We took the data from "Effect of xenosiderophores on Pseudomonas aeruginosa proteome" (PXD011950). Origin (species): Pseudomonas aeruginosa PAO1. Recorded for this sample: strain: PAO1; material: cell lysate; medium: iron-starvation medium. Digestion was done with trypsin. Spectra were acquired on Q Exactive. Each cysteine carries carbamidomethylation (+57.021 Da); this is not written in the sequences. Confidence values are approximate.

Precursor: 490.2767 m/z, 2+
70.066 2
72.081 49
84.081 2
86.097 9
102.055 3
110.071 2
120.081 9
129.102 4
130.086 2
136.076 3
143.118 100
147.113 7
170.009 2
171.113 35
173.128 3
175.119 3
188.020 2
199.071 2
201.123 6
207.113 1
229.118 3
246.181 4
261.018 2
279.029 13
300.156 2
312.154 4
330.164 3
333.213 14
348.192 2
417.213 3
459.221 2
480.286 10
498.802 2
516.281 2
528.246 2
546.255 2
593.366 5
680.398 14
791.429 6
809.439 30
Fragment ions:
m/z 147.113: y1 +K
m/z 246.181: y2 +V
m/z 333.213: y3 +S
m/z 480.286: y4 +F
m/z 593.366: y5 +L
m/z 680.398: y6 +S
m/z 809.439: y7 +E
m/z 171.113: b2 +AV
m/z 300.156: b3 +E
m/z 129.102: y1-H2O
m/z 130.086: y1-NH3
m/z 791.429: y7-H2O
m/z 143.118: a2
m/z 173.128: internal-SL-CO
m/z 201.123: internal-SL
m/z 229.118: internal-VE
m/z 312.154: internal-ESL-H2O
m/z 330.164: internal-ESL
m/z 348.192: internal-SLF
m/z 72.081: Imm-V
m/z 84.081: Imm-K-NH3
m/z 86.097: Imm-L/I
m/z 102.055: Imm-E
m/z 120.081: Imm-F
Best candidate: AVESLFSVK
How sure: 0.99
Modified residues: none
Formula: C45H74N10O14
Precursor error: +0.3 ppm
Intensity explained: 88%
Observed mass: 978.539 Da